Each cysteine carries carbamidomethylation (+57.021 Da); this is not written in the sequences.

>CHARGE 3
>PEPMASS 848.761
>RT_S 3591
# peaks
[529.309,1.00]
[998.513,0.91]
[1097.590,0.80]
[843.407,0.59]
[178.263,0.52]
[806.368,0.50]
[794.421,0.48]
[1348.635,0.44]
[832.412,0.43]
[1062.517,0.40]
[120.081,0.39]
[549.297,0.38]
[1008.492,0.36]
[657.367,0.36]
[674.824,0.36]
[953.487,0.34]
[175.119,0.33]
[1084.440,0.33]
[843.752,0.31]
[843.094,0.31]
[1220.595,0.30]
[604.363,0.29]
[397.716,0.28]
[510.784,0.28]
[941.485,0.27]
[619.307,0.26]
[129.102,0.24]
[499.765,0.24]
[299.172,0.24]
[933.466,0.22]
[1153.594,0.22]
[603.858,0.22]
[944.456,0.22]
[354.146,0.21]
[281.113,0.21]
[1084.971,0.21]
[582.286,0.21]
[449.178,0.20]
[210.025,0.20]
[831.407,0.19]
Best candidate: LYERLEEETGQVVGFHQPGSIR (confident)
Molecular formula: C112H174N32O36
Matched intensity: 58%
Cleavages seen: 12 of 21
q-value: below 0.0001
Protein: Dimethylglycine dehydrogenase, mitochondrial (Dmgdh, Q9DBT9)
Location: 108-129
Protein's organism: Mus musculus
Neutral mass: 2543.261 Da
Order taken from the database: L1-E7, P18-I21
What each peak is:
120.081,imm(F)
175.119,y1
397.716,y7^2+
499.765,y9^2+
529.309,y5
549.297,y10^2+
582.286,b9^2+
657.367,y6
674.824,b11^2+
794.421,y7
843.094,parent-NH3^3+
933.466,b7
941.485,y8
944.456,b16^2+
998.513,y9
1008.492,b17^2+
1062.517,b8
1097.590,y10
1220.595,b10
1348.635,b11

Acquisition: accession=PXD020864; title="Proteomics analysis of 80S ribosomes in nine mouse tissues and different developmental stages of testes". The sample material stems from Mus musculus. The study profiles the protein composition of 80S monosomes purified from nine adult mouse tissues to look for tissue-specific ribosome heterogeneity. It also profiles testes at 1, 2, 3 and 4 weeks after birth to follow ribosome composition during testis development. The sample: material: kidney; time: adult; extract: 80S ribosome (monosome) proteins. For digestion, trypsin was used. Precursors were fragmented using HCD; instrument: Orbitrap Fusion Lumos.